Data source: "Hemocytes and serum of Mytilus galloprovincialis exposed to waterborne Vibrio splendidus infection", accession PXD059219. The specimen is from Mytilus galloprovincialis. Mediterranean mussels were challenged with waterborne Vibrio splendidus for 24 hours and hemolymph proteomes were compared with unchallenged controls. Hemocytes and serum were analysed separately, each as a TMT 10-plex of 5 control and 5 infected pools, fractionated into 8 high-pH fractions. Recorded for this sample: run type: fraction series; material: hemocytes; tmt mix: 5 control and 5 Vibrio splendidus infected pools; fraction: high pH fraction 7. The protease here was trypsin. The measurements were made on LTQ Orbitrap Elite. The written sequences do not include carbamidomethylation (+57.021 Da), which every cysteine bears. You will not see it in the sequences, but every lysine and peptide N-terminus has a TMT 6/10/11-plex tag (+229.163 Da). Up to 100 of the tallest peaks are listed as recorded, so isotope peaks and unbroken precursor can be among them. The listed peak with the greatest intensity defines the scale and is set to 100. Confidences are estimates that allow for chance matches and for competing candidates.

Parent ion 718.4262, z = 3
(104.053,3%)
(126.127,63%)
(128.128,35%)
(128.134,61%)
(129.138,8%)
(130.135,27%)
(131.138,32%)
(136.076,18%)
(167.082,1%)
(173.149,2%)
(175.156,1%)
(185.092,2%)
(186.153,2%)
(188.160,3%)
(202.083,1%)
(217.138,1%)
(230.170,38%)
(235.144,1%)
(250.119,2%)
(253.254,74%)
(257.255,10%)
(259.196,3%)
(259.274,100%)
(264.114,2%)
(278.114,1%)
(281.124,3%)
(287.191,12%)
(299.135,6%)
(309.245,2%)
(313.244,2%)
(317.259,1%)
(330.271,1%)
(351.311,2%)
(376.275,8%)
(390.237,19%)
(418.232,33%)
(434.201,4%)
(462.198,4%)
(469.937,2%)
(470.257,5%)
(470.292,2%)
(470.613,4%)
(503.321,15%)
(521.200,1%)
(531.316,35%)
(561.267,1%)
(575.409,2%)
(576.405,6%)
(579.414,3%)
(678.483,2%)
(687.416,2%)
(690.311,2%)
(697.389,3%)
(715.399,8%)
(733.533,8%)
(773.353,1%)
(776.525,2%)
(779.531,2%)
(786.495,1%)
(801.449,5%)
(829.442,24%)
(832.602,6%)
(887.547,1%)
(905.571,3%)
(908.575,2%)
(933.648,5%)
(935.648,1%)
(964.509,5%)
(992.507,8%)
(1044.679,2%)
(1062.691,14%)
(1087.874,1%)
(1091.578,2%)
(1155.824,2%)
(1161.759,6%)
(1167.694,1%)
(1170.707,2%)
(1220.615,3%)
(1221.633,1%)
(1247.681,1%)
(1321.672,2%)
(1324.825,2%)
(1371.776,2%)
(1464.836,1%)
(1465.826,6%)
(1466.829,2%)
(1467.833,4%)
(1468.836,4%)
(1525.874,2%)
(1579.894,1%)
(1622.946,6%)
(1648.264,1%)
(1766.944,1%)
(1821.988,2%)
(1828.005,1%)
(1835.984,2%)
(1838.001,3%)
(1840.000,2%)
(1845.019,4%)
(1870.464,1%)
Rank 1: GMLPSNYVETVKK
Reliability: 0.99
Lower-ranked matches: -
Calculated mass: 2152.2534 Da | Share of listed intensity explained: 63% | Backbone bonds with an ion: 11 of 12 | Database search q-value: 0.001 | Measured neutral mass: 2152.257 Da | Stretches of unproven order: P4-S5
Explained peaks: 104.053 imm. M, 126.127 reporter, 128.128 reporter, 128.134 reporter, 129.138 reporter, 130.135 reporter, 131.138 reporter, 136.076 imm. Y, 230.170 tag ion, 259.196 a(1), 281.124 int PSN-H2O, 287.191 b(1), 299.135 int PSN, 376.275 y(1), 390.237 a(2), 418.232 b(2), 462.198 int PSNY, 503.321 a(3), 531.316 b(3), 561.267 int PSNYV, 690.311 int PSNYVE, 697.389 b(5)-H2O, 715.399 b(5), 733.533 y(2), 801.449 a(6), 829.442 b(6), 832.602 y(3), 933.648 y(4), 964.509 a(7), 992.507 b(7), 1044.679 y(5)-H2O, 1062.691 y(5), 1091.578 b(8), 1161.759 y(6), 1220.615 b(9), 1321.672 b(10), 1324.825 y(7), 1622.946 y(10)